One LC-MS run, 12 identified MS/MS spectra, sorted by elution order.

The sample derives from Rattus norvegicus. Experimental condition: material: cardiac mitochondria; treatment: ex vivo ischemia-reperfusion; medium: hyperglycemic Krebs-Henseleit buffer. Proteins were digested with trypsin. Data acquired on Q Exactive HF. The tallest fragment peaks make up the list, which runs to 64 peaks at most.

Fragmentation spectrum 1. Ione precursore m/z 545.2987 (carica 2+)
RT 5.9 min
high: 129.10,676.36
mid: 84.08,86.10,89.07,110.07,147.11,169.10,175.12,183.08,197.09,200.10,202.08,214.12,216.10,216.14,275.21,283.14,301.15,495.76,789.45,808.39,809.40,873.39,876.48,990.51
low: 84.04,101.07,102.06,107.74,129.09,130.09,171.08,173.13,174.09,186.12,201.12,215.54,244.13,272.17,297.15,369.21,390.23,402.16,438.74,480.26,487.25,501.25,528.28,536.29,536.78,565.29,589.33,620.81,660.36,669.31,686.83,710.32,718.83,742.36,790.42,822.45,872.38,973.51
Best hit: VNSLSQADKK - very strong
Explained intensity: 66%; Cleavages seen: 8 of 9; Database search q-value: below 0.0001; Neutral mass: 1088.583 Da
Identified fragments:
84.04	imm(Q-NH3)
84.08	imm(K-NH3)
86.10	imm(L/I)
101.07	imm(Q)
129.10	y1-H2O
130.09	y1-NH3
147.11	y1
173.13	internal SL-CO
174.09	internal NS-CO
186.12	a2
197.09	b2-NH3
200.10	internal QA
201.12	internal SL
202.08	internal NS
214.12	b2
216.10	internal SQ
275.21	y2
283.14	b3-H2O
301.15	b3
390.23	y3
402.16	internal SQAD
438.74	y8²⁺
487.25	y9-NH3²⁺
495.76	y9²⁺
536.29	precursor-H2O²⁺
536.78	precursor-NH3²⁺
589.33	y5
676.36	y6
789.45	y7
876.48	y8
973.51	y9-NH3
990.51	y9

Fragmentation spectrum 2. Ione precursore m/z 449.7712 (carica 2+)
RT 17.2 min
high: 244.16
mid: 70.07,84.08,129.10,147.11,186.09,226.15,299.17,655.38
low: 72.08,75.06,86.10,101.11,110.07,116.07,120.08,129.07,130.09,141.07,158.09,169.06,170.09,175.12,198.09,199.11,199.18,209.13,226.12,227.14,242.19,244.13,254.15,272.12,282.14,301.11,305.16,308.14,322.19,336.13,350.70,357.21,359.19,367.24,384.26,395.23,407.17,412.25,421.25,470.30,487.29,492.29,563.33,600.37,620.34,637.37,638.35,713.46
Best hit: GQDKILPK - very strong
Explained intensity: 75%; Cleavages seen: 4 of 7; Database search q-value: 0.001; Neutral mass: 897.528 Da
Identified fragments:
70.07	imm(P)
84.08	imm(K-NH3)
86.10	imm(L/I)
101.11	imm(K)
129.10	y1-H2O
130.09	y1-NH3
147.11	y1
158.09	a2
169.06	b2-NH3
186.09	b2
226.15	y2-H2O
227.14	y2-NH3
242.19	internal KI
244.16	y2
301.11	b3
357.21	internal DKI
412.25	y7-H2O²⁺
470.30	internal DKIL
637.37	b6-H2O
638.35	b6-NH3
655.38	b6
713.46	y6

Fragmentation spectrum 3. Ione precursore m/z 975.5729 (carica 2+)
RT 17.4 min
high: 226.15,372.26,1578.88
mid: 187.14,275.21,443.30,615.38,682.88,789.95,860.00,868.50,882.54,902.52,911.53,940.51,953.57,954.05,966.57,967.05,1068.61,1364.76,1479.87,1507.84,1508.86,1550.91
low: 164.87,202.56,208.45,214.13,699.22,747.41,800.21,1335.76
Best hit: TIPITREEKPAVTAAPKK - strong
Explained intensity: 75%; Cleavages seen: 8 of 17; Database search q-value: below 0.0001; Neutral mass: 1949.131 Da
Identified fragments:
187.14	a2
226.15	internal KP
275.21	y2
372.26	y3
443.30	y4
615.38	y6
789.95	b15²⁺
860.00	y16-NH3²⁺
868.50	y16²⁺
882.54	y9
902.52	b17²⁺
940.51	b8
966.57	precursor-H2O²⁺
967.05	precursor-NH3²⁺
1068.61	b9
1335.76	b12
1507.84	b14
1508.86	y14-NH3
1578.88	b15

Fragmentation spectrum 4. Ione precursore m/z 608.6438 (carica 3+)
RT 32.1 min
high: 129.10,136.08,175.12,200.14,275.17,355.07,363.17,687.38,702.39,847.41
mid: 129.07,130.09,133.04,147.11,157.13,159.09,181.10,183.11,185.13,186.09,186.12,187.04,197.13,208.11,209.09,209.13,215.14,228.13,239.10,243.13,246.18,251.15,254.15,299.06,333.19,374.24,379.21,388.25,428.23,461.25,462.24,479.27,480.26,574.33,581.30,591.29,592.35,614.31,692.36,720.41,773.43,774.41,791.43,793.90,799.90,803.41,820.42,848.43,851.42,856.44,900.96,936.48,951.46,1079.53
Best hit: QPPATHIQMQTSELSR - strong
Explained intensity: 17%; Cleavages seen: 7 of 15; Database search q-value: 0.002; Neutral mass: 1822.910 Da
Identified fragments:
175.12	y1
208.11	b2-H2O
209.09	b2-NH3
428.23	b8-H2O²⁺
614.31	b6-H2O
692.36	y6
799.90	y14²⁺
820.42	y7
848.43	y15²⁺
856.44	b8-NH3
951.46	y8
1079.53	y9

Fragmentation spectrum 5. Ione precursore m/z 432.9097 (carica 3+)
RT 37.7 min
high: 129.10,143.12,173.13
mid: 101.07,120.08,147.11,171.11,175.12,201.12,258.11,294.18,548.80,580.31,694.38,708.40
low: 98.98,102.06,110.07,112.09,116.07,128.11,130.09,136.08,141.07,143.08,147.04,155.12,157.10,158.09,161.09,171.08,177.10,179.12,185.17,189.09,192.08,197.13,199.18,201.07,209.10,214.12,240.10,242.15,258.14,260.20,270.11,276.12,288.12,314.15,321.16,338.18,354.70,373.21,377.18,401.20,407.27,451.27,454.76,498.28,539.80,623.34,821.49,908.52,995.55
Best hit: TVTSSLKELYR - very strong
Explained intensity: 49%; Cleavages seen: 9 of 10; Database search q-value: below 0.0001; Neutral mass: 1295.707 Da
Identified fragments:
102.06	imm(E)
112.09	imm(R-NH3)
136.08	imm(Y)
158.09	y1-NH3
161.09	internal TS-CO
171.08	internal TS-H2O
173.13	a2
175.12	y1
189.09	internal TS
201.12	b2
258.11	internal TSS-H2O
258.14	internal KE
276.12	internal TSS
321.16	y2-NH3
338.18	y2
354.70	y5²⁺
451.27	y3
454.76	y7²⁺
498.28	y8²⁺
539.80	y9-H2O²⁺
548.80	y9²⁺
580.31	y4
708.40	y5
821.49	y6
908.52	y7
995.55	y8

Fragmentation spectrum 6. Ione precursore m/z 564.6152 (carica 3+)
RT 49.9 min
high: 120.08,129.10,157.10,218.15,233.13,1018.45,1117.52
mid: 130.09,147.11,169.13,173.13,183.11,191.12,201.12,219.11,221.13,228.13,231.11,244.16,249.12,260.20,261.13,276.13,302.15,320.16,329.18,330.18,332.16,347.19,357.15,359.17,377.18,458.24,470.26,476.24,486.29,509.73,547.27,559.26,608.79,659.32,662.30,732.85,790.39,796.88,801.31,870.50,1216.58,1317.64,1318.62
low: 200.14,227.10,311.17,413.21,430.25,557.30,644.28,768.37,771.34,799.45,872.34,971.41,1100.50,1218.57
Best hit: VGAFTVVC[Nethylmaleimide]KDAEEAK - very strong
Explained intensity: 73%; Cleavages seen: 13 of 14; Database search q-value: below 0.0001; Neutral mass: 1690.824 Da
Identified fragments:
120.08	imm(F)
129.10	a2
130.09	y1-NH3
147.11	y1
157.10	b2
191.12	internal AF-CO
200.14	a3
201.12	y2-NH3
218.15	y2
219.11	internal AF
221.13	internal FT-CO
228.13	b3
231.11	internal FT-H2O
249.12	internal FT
276.13	internal GAF
302.15	internal AFT-H2O
320.16	internal AFT
329.18	y3-H2O
347.19	y3
377.18	internal GAFT
458.24	b5-H2O
476.24	y4
509.73	y8²⁺
547.27	y5
557.30	b6-H2O
559.26	y9²⁺
608.79	b11²⁺
644.28	y6-H2O
659.32	y11²⁺
662.30	y6
732.85	y12²⁺
768.37	y13²⁺
790.39	y7
796.88	y14²⁺
1018.45	y8
1100.50	y9-NH3
1117.52	y9
1216.58	b11
1317.64	y11

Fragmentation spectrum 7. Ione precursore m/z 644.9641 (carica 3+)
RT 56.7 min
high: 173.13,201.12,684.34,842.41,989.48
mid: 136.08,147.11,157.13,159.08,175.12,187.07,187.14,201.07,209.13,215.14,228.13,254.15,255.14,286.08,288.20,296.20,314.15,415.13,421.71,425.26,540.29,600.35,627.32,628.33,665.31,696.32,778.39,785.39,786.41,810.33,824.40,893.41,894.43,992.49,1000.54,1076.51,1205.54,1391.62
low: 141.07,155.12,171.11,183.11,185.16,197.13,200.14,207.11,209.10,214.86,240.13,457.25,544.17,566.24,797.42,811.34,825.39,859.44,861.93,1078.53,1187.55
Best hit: LSLC[Nethylmaleimide]GEESFGTGSDHIR - very strong
Explained intensity: 62%; Cleavages seen: 14 of 16; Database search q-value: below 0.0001; Neutral mass: 1931.870 Da
Identified fragments:
141.07	internal GT-H2O
159.08	internal GT
173.13	a2
175.12	y1
183.11	b2-H2O
187.07	internal GE
201.12	b2
286.08	internal C[Nethylmaleimide]G
288.20	y2
296.20	b3-H2O
415.13	internal C[Nethylmaleimide]GE
421.71	y8²⁺
425.26	y3
540.29	y4
544.17	internal C[Nethylmaleimide]GEE
627.32	y5
684.34	y6
696.32	y13²⁺
785.39	y7
810.33	y14²⁺
824.40	y8-H2O
842.41	y8
989.48	y9
1076.51	y10
1187.55	y11-H2O
1205.54	y11
1391.62	y13
Probable second peptide in the scan: NTFHKDVVVDLVC[Nethylmaleimide]YR (3+), giving y3 566.24, y4 665.31, y5 778.39, y6 893.41, y7 992.49

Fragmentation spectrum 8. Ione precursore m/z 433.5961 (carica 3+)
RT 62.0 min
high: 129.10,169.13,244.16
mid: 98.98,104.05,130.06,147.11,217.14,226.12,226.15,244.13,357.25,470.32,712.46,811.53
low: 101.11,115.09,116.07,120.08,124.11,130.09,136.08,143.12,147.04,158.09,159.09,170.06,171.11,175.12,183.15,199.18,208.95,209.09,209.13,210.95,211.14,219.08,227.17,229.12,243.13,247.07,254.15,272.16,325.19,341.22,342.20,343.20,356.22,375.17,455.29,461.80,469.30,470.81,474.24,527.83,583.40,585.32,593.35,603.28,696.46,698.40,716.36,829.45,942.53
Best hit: LMDKVELLLPK - very strong
Explained intensity: 59%; Cleavages seen: 10 of 10; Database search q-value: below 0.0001; Neutral mass: 1297.766 Da
Identified fragments:
101.11	imm(K)
104.05	imm(M)
129.10	y1-H2O
130.09	y1-NH3
147.11	y1
217.14	a2
226.15	y2-H2O
244.16	y2
342.20	internal VEL
356.22	internal ELL
357.25	y3
375.17	internal MDK
455.29	internal VELL
461.80	y8-NH3²⁺
469.30	internal ELLL
470.32	y8²⁺
474.24	internal MDKV
527.83	y9²⁺
593.35	y10²⁺
712.46	y6
716.36	b6
811.53	y7
829.45	b7
942.53	b8

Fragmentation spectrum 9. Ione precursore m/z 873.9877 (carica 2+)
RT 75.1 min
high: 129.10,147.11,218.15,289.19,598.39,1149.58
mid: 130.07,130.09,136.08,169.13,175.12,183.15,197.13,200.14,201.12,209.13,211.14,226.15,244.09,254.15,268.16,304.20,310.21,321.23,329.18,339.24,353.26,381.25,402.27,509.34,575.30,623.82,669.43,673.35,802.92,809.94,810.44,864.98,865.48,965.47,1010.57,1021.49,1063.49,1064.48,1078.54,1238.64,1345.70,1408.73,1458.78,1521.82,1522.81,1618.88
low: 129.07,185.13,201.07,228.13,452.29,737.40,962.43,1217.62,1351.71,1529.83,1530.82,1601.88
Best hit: KPIGLC[Nethylmaleimide]C[Nethylmaleimide]IAPVLAAK - very strong
Explained intensity: 82%; Cleavages seen: 13 of 14; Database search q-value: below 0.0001; Neutral mass: 1745.961 Da
Identified fragments:
129.10	y1-H2O
130.09	y1-NH3
147.11	y1
169.13	internal PV-CO
183.15	internal PI-CO
185.13	internal IA
197.13	internal PV
200.14	y2-H2O
201.12	y2-NH3
209.13	b2-NH3
211.14	internal PI
218.15	y2
226.15	b2
268.16	internal PIG
289.19	y3
310.21	internal PVL
321.23	b3-H2O
339.24	b3
381.25	internal PIGL
402.27	y4
452.29	internal PVLAA
509.34	b5
575.30	b9²⁺
598.39	y6
623.82	b10²⁺
669.43	y7
673.35	b11²⁺
737.40	b6
809.94	y14²⁺
810.44	y14²⁺ M+1
864.98	precursor-H2O²⁺
865.48	precursor-NH3²⁺
1010.57	y9
1078.54	b8
1149.58	b9
1238.64	y10
1345.70	b11
1351.71	y11
1408.73	y12
1458.78	b12
1521.82	y13
1522.81	y13 M+1
1529.83	b13
1530.82	b13 M+1
1618.88	y14

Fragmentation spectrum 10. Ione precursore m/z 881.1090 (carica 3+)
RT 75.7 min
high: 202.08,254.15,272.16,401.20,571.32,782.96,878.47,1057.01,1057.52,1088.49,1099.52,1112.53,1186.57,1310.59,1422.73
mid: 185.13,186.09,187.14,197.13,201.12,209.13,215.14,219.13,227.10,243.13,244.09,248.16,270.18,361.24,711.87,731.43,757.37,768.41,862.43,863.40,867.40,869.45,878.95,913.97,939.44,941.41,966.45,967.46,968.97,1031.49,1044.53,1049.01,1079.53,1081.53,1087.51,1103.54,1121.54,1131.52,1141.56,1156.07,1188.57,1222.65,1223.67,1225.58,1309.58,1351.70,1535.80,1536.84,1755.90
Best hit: TGLEQGNDAGYLAESEKFGELALTK - very strong
Explained intensity: 34%; Cleavages seen: 12 of 24; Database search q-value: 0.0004; Neutral mass: 2640.305 Da
Identified fragments:
244.09	internal DAG
248.16	y2
254.15	b3-H2O
272.16	b3
361.24	y3
401.20	b4
711.87	y13²⁺
731.43	y7
768.41	y14²⁺
869.45	y16-H2O²⁺
878.47	y16²⁺
913.97	y17²⁺
1057.01	y20²⁺
1112.53	y21-NH3²⁺
1188.57	b23-H2O²⁺
1222.65	y11
1351.70	y12
1422.73	y13
1535.80	y14
1755.90	y16

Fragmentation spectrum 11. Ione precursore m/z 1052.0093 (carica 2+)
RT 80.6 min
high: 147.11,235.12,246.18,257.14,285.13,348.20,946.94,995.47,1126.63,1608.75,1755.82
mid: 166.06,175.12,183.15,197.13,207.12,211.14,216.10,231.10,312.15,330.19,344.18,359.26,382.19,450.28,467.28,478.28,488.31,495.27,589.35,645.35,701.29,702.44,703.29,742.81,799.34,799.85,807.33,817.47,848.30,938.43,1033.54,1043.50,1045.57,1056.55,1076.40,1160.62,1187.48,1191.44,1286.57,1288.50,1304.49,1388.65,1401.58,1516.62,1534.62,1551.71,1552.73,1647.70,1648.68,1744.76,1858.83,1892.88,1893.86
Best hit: IPHFGYC[Nethylmaleimide]DEVDLTELVK - very strong
Explained intensity: 69%; Cleavages seen: 15 of 16; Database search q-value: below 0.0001; Neutral mass: 2102.004 Da
Identified fragments:
147.11	y1
183.15	a2
207.12	internal PH-CO
211.14	b2
231.10	internal TE
235.12	internal PH
246.18	y2
257.14	internal HF-CO
285.13	internal HF
330.19	b3-H2O
344.18	internal LTE
348.20	b3
359.26	y3
382.19	internal PHF
467.28	a4
488.31	y4
495.27	b4
589.35	y5
701.29	b11²⁺
702.44	y6
799.34	b13-H2O²⁺
817.47	y7
938.43	y15-NH3²⁺
946.94	y15²⁺
995.47	y16²⁺
1043.50	precursor-NH3²⁺
1045.57	y9
1187.48	b9
1388.65	y11
1401.58	b11
1551.71	y12
1608.75	y13
1744.76	b14
1755.82	y14
1892.88	y15

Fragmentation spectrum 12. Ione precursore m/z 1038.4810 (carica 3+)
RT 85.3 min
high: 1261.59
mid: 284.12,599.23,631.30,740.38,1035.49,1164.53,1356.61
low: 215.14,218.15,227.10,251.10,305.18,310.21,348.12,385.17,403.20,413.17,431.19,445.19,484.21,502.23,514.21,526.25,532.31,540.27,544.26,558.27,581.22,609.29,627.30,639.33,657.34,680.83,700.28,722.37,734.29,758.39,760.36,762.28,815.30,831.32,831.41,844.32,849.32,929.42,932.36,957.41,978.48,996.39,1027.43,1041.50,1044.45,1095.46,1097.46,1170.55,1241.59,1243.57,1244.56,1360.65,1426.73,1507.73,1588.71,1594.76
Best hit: LTIDDVTPADEADYSFVPEGFAC[Nethylmaleimide]NLSAK - very strong
Explained intensity: 77%; Cleavages seen: 20 of 27; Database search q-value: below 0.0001; Neutral mass: 3112.421 Da
Identified fragments:
215.14	b2
218.15	y2
227.10	internal PE
251.10	internal YS
284.12	internal PAD
305.18	y3
310.21	b3-H2O
385.17	internal TPAD
413.17	internal PADE
431.19	internal PEGF
445.19	internal TIDD
484.21	internal PADEA
502.23	internal PEGFA
532.31	y5
540.27	b5-H2O
558.27	b5
599.23	internal PADEAD
631.30	y11²⁺
639.33	b6-H2O
657.34	b6
680.83	y12²⁺
740.38	b7-H2O
758.39	b7
760.36	y6
831.41	y7
978.48	y8
1035.49	y9
1041.50	b10
1164.53	y10
1170.55	b11
1241.59	b12
1243.57	y11-H2O
1244.56	y11-NH3
1261.59	y11
1356.61	b13
1360.65	y12
1507.73	y13
1588.71	b15-H2O
1594.76	y14